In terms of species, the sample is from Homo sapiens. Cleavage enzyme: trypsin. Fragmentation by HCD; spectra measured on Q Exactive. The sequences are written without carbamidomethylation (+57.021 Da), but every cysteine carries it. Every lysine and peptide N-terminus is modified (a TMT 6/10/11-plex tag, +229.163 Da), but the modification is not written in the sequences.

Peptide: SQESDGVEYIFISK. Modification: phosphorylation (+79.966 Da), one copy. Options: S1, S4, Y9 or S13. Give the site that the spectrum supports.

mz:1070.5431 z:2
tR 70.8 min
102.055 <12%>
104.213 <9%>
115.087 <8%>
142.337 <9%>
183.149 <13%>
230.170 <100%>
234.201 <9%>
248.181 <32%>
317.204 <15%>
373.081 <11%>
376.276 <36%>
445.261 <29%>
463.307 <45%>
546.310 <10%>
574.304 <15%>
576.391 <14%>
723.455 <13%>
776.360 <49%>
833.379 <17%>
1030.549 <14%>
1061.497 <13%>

y2 at 463.307, y3 at 576.391 and y4 at 723.455 can be explained by Y9 but not by S13. The site that agrees with b5 at 776.360, b6 at 833.379 and b8 at 1061.497 is Y9 and not S4. Looking at b2 at 445.261, b5 at 776.360 and b6 at 833.379, the match is with Y9, not with S1. SQESDGVEY[Phospho]IFISK, modified at Y9.

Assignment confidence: 0.99
Matched peaks: 102.055 imm(E), 230.170 cleaved tag, 317.204 b1, 373.081 int. EY[Phospho], 376.276 y1, 445.261 b2, 463.307 y2, 546.310 a3, 574.304 b3, 576.391 y3, 723.455 y4, 776.360 b5, 833.379 b6, 1061.497 b8